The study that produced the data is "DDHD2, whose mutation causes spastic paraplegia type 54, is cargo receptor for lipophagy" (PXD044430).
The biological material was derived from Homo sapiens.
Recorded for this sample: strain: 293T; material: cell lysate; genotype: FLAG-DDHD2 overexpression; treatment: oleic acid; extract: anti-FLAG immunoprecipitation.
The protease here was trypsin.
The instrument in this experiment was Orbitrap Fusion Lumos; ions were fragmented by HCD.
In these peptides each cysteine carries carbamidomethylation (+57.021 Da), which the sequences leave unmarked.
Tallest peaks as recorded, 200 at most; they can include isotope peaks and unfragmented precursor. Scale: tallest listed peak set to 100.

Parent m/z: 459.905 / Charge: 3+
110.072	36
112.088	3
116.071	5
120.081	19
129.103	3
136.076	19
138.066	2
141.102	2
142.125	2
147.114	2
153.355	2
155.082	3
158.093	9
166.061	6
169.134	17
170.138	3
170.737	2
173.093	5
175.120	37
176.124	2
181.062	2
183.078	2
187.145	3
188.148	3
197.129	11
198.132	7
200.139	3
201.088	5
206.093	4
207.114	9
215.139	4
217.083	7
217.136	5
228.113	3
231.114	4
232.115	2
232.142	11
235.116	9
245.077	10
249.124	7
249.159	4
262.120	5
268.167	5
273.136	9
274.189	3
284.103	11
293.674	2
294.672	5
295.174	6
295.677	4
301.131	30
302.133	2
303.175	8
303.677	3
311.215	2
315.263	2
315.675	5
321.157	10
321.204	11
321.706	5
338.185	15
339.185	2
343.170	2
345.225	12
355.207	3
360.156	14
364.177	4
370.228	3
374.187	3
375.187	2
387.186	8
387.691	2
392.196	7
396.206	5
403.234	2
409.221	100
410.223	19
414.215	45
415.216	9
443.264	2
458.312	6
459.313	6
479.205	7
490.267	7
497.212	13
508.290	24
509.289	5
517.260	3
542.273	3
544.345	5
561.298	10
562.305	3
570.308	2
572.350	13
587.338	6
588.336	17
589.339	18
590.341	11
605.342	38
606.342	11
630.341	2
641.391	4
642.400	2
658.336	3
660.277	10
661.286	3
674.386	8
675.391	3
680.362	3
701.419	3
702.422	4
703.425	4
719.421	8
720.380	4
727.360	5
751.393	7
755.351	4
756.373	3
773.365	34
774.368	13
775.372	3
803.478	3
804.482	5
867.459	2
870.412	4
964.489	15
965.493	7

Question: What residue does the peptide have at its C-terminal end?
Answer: R (arginine).

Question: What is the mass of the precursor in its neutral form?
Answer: Subtract 1.00728 from the m/z and multiply the result by 3: 1376.693 Da.

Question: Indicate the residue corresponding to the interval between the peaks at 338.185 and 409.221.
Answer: The step is 71.036; alanine (A) has residue mass 71.037 and matches it.

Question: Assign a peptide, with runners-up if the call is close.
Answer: IYHPFDPVAYR
Confidence in the match: 99%

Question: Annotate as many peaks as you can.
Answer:
* 409.221 = y3
* 414.215 = b3
* 605.342 = y5
* 175.120 = y1
* 110.072 = H immonium
* 773.365 = b6
* 301.131 = internal YH
* 508.290 = y4
* 410.223 = y3 M+1
* 120.081 = F immonium
* 136.076 = Y immonium
* 169.134 = internal PV-CO
* 338.185 = y2
* 964.489 = y8
* 360.156 = internal PFD
* 774.368 = b6 M+1
* 606.342 = y5 M+1
* 197.129 = internal PV
* 321.157 = y2-NH3
* 415.216 = b3 M+1
* 158.093 = y1-NH3
* 273.136 = internal YH-CO
* 303.175 = y5 2+
* 387.186 = b6 2+
* 965.493 = y8 M+1
* 392.196 = y3-NH3
* 396.206 = b3-H2O
* 509.289 = y4 M+1
* 268.167 = internal PVA
* 249.159 = a2
* 870.412 = b7
* 755.351 = b6-H2O
* 658.336 = b5
* 303.677 = y5 2+ M+1
* 112.088 = R-NH3 immonium
* 775.372 = b6 M+2
* 542.273 = y9-H2O 2+
* 170.138 = internal PV-CO M+1
* 387.691 = b6 2+ M+1
* 630.341 = a5
* 339.185 = y2 M+1
* 302.133 = internal YH M+1
* 176.124 = y1 M+1

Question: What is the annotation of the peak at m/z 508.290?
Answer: The ion observed at m/z 508.290 is y4. It represents the last 4 residues (VAYR), charge 1+.

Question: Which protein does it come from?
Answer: Triacylglycerol hydrolase DDHD2 (DDHD2, O94830), residues 536 to 546.

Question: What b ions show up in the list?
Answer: b3, b5, b6 and b7.

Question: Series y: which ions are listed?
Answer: y1, y2, y3, y4, y5 and y8.